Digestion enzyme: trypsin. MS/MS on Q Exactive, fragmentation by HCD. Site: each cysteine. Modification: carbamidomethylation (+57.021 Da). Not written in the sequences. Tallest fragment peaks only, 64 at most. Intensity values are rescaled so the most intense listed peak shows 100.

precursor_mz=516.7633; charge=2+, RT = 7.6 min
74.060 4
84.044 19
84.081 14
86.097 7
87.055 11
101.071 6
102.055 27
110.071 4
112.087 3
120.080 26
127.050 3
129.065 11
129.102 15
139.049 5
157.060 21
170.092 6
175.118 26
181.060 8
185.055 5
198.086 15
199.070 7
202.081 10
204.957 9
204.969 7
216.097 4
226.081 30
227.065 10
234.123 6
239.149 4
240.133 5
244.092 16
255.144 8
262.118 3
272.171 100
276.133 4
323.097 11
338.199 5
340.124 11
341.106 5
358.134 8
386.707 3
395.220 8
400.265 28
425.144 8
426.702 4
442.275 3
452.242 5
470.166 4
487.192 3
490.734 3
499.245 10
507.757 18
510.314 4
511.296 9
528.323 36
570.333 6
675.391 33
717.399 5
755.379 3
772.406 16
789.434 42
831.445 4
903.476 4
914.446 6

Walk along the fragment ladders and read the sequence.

Precursor m/z 516.7633, charge 2+, neutral mass 1031.512 Da.

y series from the C-terminal end, starting value H2O + H+ (19.018):
y1 175.118: +156.100 = R
y2 272.171: +97.053 = P
y3 400.265: +128.094 = K
y4 528.323: +128.058 = Q
y5 675.391: +147.068 = F
y6 789.434: +114.043 = N
y7 903.476: +114.042 = N
End of the y ladder to MH+: 129.04 = a mass that would fit E

b series from the N-terminal end, starting value H+ (1.007):
b2 244.092: +243.085 = a gap that may be D + Q, or E + N, or G + W (this step gives no order)
b3 358.134: +114.042 = N

So far the sequence reads <gap 129.04>NNFQKPR, with masses in place of the unread parts.

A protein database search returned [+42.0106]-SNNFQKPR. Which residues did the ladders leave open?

129.04 Da is [+42.0106]-S, whose residues add up to 129.043.
Total: 1031.515 Da calculated, 1031.512 Da from the precursor.

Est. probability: 85%
Peak labels:
  84.044 imm Q-NH3
  84.081 imm K-NH3
  87.055 imm N
  101.071 imm Q
  102.055 a1+
  112.087 imm R-NH3
  120.080 imm F
  175.118 y1+
  216.097 a2+
  226.081 b2-H2O+
  227.065 b2-NH3+
  234.123 int. NF-CO
  244.092 b2+
  255.144 y2-NH3+
  262.118 int. NF
  272.171 y2+
  276.133 int. FQ
  338.199 y5++
  340.124 b3-H2O+
  341.106 b3-NH3+
  358.134 b3+
  386.707 y6-NH3++
  395.220 y6++
  400.265 y3+
  452.242 y7++
  487.192 b4-H2O+
  507.757 p-H2O++
  510.314 y4-H2O+
  511.296 y4-NH3+
  528.323 y4+
  675.391 y5+
  772.406 y6-NH3+
  789.434 y6+
  903.476 y7+